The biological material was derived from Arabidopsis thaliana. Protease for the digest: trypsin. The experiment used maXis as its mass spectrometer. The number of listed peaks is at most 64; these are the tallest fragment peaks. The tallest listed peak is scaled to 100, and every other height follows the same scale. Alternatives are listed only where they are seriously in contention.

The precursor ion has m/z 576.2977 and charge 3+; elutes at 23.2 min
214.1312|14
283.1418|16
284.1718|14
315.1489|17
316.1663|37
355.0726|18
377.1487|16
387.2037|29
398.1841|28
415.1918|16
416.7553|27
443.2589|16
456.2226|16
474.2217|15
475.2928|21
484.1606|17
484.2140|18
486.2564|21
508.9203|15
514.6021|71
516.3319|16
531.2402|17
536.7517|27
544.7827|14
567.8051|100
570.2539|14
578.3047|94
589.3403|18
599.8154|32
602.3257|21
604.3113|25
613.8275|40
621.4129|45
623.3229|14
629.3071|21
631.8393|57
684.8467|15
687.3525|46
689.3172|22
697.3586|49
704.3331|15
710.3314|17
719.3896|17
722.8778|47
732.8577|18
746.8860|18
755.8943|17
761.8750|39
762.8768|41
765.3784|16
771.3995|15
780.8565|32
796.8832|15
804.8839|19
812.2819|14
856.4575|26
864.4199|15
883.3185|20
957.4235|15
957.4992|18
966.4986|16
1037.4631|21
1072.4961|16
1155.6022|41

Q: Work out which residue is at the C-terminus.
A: Lysine, i.e. K.

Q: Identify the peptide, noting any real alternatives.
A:
  ANPAFAPTTHSDELKK	near certain

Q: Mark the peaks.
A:
* 283.1418 = b3
* 316.1663 = internal PAF
* 387.2037 = internal PAFA
* 484.2140 = b5-NH3
* 486.2564 = internal DELK
* 514.6021 = y14(3+)
* 578.3047 = y10(2+)
* 613.8275 = y11(2+)
* 687.3525 = y12(2+)
* 719.3896 = y6
* 722.8778 = y13(2+)
* 762.8768 = y14-NH3(2+)
* 771.3995 = y14(2+)
* 856.4575 = y7
* 957.4992 = y8
* 1155.6022 = y10